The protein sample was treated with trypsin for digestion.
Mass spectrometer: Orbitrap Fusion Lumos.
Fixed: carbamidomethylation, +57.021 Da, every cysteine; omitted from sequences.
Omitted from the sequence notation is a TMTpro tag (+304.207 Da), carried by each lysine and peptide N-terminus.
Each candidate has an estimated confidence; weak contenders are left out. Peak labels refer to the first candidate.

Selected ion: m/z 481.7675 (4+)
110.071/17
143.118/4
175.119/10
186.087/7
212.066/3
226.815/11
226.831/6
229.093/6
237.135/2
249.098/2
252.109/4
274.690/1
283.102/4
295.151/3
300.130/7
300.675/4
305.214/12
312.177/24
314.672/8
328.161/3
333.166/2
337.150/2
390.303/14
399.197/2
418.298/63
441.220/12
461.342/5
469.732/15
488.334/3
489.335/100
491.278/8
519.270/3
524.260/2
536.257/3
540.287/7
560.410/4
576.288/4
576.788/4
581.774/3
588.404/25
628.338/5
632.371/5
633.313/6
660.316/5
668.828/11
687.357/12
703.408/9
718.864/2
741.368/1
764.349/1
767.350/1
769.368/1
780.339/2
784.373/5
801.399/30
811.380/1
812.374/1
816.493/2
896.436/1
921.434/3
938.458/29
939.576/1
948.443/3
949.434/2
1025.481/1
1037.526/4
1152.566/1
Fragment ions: 110.071 (immonium H) | 175.119 (y1) | 186.087 (AN internal) | 229.093 (NN internal) | 237.135 (VH internal) | 252.109 (HN internal) | 295.151 (y2-NH3) | 300.130 (ANN internal) | 305.214 (tag ion) | 312.177 (y2) | 328.161 (NNV internal) | 390.303 (a1) | 399.197 (VANN internal) | 418.298 (b1) | 441.220 (y3) | 461.342 (a2) | 469.732 (y7++) | 489.335 (b2) | 519.270 (y8++) | 540.287 (y4) | 560.410 (a3) | 576.288 (y9++) | 576.788 (y9++ isotope) | 588.404 (b3) | 633.313 (y10++) | 660.316 (y11-NH3++) | 668.828 (y11++) | 687.357 (y5) | 784.373 (y6-NH3) | 801.399 (y6) | 921.434 (y7-NH3) | 938.458 (y7) | 1037.526 (y8)
Candidate sequences:
* LAVANNVHNFVEHR | 99%
Molecular formula: C79[13C]7H135N25[15N]2O23
Theoretical neutral mass: 1923.0400 Da
Precursor error: +0.5 ppm
Intensity explained: 81%
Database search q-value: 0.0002
Measured neutral mass: 1923.041 Da